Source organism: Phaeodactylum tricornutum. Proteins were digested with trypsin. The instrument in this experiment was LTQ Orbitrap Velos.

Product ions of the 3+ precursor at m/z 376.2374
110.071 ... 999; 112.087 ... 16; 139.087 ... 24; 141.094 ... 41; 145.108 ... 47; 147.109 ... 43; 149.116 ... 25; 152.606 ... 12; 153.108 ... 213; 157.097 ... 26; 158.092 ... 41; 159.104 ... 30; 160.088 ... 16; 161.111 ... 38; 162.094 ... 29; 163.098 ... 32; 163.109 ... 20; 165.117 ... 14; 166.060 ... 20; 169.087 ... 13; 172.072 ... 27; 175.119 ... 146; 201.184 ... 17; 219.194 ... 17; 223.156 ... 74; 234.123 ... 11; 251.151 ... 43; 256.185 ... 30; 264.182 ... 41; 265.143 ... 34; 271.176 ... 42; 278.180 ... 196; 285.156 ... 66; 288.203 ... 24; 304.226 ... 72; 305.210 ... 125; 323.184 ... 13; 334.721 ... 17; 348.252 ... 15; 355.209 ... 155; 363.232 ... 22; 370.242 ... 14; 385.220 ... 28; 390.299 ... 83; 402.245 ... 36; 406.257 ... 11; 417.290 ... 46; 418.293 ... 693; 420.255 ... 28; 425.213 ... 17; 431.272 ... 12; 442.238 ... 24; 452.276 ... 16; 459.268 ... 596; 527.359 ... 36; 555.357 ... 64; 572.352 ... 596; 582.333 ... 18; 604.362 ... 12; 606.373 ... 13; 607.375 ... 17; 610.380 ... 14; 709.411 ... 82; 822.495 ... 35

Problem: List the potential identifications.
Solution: (itraq8)-LHLGNLR
Conf.: confident, 99%

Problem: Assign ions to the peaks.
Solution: {"110.071": "Imm-H", "112.087": "Imm-R-NH3", "158.092": "y1-NH3", "172.072": "GN internal", "175.119": "y1", "223.156": "HL-CO internal", "251.151": "HL internal", "271.176": "y2-NH3", "278.180": "b2 2+", "285.156": "LGN internal", "288.203": "y2", "305.210": "tag ion", "334.721": "b3 2+", "355.209": "y6 2+", "363.232": "b4 2+", "385.220": "y3-NH3", "390.299": "a1", "402.245": "y3", "418.293": "b1", "420.255": "b5 2+", "442.238": "y4-NH3", "459.268": "y4", "527.359": "a2", "555.357": "b2", "572.352": "y5", "709.411": "y6"}